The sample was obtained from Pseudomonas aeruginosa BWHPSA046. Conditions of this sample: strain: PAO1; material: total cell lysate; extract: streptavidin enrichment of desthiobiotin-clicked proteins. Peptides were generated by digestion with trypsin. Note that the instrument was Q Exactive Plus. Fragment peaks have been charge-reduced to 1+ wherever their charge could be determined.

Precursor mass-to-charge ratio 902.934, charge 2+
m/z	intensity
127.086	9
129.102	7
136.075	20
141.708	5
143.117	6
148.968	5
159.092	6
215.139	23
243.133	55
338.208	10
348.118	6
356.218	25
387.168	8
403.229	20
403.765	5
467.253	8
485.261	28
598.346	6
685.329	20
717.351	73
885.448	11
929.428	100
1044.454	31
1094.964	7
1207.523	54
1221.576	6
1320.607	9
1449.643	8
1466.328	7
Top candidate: ELIELYDPDPSSGNQK [highly likely]
Elemental formula: C78H121N19O30
Monoisotopic mass: 1803.8527 Da
Bond coverage: 7 of 15
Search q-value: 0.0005
Residues the ladder does not order: E1-L2, P8-D9, P10-K16
Ions assigned: y(1)-H2O (129.102), imm Y (136.075), a(2) (215.139), b(2) (243.133), b(3)-H2O (338.208), b(3) (356.218), b(4)-H2O (467.253), b(4) (485.261), b(5) (598.346), y(7) (717.351), y(9) (929.428), y(10) (1044.454), y(11) (1207.523), y(12) (1320.607), y(13) (1449.643)